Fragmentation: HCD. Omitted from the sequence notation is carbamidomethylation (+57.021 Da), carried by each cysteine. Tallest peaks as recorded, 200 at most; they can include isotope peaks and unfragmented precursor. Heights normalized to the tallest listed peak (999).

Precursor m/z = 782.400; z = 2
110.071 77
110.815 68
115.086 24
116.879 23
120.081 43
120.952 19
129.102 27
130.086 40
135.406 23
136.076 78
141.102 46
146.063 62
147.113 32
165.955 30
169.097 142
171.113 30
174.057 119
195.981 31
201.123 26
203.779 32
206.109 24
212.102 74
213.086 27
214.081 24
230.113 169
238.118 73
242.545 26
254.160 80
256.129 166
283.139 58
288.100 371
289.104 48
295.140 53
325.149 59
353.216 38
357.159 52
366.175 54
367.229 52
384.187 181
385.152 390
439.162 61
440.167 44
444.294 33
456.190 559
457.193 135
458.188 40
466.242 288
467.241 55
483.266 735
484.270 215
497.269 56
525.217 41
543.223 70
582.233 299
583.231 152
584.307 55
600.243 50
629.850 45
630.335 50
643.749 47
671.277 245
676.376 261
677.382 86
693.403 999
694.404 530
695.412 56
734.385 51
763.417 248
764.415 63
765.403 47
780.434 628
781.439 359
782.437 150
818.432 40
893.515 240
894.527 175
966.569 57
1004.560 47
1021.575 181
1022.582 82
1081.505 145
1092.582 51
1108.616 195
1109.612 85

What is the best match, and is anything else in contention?
[Acetyl]-MNPASGALSPLPRPN (almost certain)

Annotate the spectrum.
230.113 [y2+], 483.266 [y4+], 693.403 [y6+], 780.434 [y7+], 893.515 [y8+], 1021.575 [y10+], 1108.616 [y11+], 174.057 [b1+], 288.100 [b2+], 385.152 [b3+], 456.190 [b4+], 543.223 [b5+], 600.243 [b6+], 671.277 [b7+], 212.102 [y2-H2O+], 213.086 [y2-NH3+], 466.242 [y4-NH3+], 676.376 [y6-NH3+], 629.850 [y13-H2O++], 630.335 [y13-NH3++], 439.162 [b4-NH3+], 582.233 [b6-H2O+], 146.063 [a1+], 357.159 [a3+], 141.102 [int. PA-CO], 169.097 [int. PA], 201.123 [int. LS], 238.118 [int. PAS-H2O], 254.160 [int. PR], 256.129 [int. PAS], 283.139 [int. NPA], 384.187 [int. PASGA], 497.269 [int. PASGAL], 289.104 [b2+ isotope], 457.193 [b4+ isotope], 467.241 [y4-NH3+ isotope], 484.270 [y4+ isotope], 583.231 [b6-H2O+ isotope], 677.382 [y6-NH3+ isotope], 694.404 [y6+ isotope], 695.412 [y6+ 2nd isotope], 781.439 [y7+ isotope], 782.437 [y7+ 2nd isotope], 1022.582 [y10+ isotope], 1109.612 [y11+ isotope]

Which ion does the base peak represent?
At m/z 693.403 the ion is y6+, which denotes the last 6 residues (PLPRPN), charge 1+.